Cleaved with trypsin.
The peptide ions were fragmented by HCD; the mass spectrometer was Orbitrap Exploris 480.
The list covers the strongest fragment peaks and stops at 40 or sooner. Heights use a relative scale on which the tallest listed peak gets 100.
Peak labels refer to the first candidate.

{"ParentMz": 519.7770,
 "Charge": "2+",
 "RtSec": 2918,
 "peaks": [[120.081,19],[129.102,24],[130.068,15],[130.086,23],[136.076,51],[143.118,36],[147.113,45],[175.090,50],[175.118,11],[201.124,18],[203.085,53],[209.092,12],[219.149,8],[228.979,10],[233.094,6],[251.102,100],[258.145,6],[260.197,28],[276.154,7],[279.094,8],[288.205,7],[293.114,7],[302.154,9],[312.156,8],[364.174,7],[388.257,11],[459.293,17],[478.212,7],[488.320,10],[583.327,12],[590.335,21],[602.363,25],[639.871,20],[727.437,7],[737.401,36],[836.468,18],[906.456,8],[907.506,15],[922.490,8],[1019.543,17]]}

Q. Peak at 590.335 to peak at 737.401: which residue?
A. The distance between the peaks is 147.066, which fits the residue mass of phenylalanine (F), 147.068.

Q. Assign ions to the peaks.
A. 147.113 (y1); 260.197 (y2); 388.257 (y4); 459.293 (y5); 590.335 (y6); 737.401 (y7); 836.468 (y8); 907.506 (y9); 203.085 (b2); 302.154 (b3); 129.102 (y1-H2O); 130.086 (y1-NH3); 175.090 (a2); 120.081 (immonium F)

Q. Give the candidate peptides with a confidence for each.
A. MAVFMAGAIK
Assignment confidence: very high